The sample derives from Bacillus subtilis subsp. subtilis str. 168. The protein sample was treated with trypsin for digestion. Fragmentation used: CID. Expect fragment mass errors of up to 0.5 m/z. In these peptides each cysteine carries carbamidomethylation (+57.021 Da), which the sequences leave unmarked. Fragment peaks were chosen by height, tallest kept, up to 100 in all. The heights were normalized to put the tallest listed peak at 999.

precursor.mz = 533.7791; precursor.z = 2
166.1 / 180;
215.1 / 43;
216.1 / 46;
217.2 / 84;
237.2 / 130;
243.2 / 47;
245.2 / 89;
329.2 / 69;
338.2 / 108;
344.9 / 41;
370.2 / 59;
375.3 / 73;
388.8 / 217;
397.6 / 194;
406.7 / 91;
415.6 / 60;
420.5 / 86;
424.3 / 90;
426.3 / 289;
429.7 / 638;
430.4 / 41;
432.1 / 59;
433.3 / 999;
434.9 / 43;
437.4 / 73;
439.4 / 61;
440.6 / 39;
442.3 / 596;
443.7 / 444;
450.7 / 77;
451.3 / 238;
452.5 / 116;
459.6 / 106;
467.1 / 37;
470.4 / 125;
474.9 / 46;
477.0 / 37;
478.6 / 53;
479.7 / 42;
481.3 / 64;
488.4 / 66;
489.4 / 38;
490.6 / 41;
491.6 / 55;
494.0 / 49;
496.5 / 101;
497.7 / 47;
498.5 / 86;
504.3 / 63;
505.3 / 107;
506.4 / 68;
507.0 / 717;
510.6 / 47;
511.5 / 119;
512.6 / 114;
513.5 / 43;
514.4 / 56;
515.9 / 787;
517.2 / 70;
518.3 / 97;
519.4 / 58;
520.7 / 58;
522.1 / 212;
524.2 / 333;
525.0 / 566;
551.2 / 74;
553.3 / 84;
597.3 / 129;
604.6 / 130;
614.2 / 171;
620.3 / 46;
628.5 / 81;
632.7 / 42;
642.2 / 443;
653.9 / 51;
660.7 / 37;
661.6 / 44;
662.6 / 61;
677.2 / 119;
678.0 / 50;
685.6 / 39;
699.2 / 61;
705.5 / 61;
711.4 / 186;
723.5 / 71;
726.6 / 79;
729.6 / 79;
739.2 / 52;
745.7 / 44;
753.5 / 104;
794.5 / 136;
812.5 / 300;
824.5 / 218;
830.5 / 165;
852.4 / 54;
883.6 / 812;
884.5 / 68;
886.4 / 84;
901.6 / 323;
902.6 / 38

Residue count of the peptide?
Residues: 10.

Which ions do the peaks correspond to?
- y1, 166.1
- y2, 237.2
- y3, 338.2
- y4, 439.4
- y5, 496.5
- y6, 597.3
- y7, 753.5
- y8, 824.5
- b2, 243.2
- b4, 470.4
- b6, 628.5
- b7, 729.6
- b8, 830.5
- b9, 901.6
- b9²⁺, 451.3
- b7-H2O, 711.4
- b8-H2O, 812.5
- b9-H2O, 883.6
- a2, 215.1
- precursor-H2O²⁺, 525.0
- b9 M+1, 902.6

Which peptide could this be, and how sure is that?
  EIARTGTTAF [99%]

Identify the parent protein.
Acetolactate synthase small subunit (ilvH, P37252), residues 146 to 155.